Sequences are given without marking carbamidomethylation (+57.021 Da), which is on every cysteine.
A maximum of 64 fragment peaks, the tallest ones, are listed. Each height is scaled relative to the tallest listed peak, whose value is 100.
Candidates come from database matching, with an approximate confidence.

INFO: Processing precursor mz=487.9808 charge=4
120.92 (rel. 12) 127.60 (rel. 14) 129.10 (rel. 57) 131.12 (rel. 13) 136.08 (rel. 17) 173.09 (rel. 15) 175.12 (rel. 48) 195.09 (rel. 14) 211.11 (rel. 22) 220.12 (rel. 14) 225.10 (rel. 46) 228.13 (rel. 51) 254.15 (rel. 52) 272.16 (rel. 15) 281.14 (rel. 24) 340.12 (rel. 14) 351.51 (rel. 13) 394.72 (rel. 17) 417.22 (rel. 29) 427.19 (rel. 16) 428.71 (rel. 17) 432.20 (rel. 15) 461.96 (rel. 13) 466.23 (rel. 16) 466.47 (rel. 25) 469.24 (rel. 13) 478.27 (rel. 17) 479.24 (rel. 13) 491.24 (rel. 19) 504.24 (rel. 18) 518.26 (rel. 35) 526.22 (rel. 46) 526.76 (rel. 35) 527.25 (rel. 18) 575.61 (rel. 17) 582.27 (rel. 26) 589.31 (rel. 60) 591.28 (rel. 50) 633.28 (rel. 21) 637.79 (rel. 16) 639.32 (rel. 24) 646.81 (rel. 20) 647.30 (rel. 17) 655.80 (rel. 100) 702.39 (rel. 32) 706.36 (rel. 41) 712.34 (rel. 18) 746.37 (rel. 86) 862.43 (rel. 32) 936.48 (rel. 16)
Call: SHSDVIEEAKYEDRDR
Est. probability: 0.99
Modified residues: none
Error: +0.9 ppm
Backbone bonds with an ion: 9 of 15
Protein's organism: Caenorhabditis elegans
Peak annotations: 655.80 (y10^2), 591.28 (y9^2), 175.12 (y1), 526.22 (b5), 225.10 (b2), 526.76 (y8^2), 582.27 (y9-H2O^2), 639.32 (b6), 281.14 (y4^2), 646.81 (y10-H2O^2), 491.24 (y7^2), 712.34 (y11^2), 647.30 (y10-NH3^2), 136.08 (immonium Y), 575.61 (y14^3), 427.19 (y6^2), 351.51 (y8^3)

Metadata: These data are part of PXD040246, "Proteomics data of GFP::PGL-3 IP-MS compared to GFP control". In terms of species, the sample is from Caenorhabditis elegans. Sample conditions: material: embryos; treatment: heat stress (26 °C); extract: GFP-Trap immunoprecipitation. The sample was digested using trypsin. Data were collected with HCD fragmentation on Orbitrap Exploris 480.